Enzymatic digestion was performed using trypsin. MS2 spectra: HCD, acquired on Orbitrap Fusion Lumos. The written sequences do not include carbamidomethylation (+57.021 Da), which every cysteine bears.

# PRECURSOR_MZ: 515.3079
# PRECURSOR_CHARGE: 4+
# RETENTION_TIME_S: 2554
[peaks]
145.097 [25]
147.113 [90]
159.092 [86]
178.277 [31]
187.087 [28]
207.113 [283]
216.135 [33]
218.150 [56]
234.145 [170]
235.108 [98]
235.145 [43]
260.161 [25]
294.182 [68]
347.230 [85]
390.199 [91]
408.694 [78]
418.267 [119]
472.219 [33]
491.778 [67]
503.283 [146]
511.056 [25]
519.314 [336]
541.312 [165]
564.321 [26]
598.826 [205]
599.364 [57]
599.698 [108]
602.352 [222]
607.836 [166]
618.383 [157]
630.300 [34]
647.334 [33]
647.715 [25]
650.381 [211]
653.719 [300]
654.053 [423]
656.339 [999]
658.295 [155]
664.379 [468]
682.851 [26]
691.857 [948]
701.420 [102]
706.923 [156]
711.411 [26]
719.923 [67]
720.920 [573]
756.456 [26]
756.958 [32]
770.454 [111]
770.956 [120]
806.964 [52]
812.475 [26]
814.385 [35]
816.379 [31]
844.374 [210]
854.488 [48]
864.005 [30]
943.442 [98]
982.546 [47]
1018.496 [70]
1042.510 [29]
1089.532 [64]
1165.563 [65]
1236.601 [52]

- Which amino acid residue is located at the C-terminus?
  Lysine, symbol K.

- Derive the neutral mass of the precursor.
  2057.202 Da = 4 × (m/z − 1.00728).

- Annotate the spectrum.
  y1 147.113
y2 234.145
y3 347.230
y4 418.267
y5 519.314
y5^2+ 260.161
y6 618.383
y16^3+ 599.364
y17^3+ 653.719
b9^2+ 564.321
b10^2+ 607.836
b11^2+ 664.379
b12^2+ 720.920
b13^2+ 770.454
y2-H2O 216.135
b10-H2O^2+ 598.826
a2 235.145
prec-NH3^4+ 511.056
y16^3+ isotope 599.698
y17^3+ isotope 654.053
b13^2+ isotope 770.956

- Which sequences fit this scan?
  1) VYNPRIRVESLLVTAISK (99%)

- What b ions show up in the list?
  b9, b10, b11, b12 and b13.

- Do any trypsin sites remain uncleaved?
  2 missed, following R5 and R7.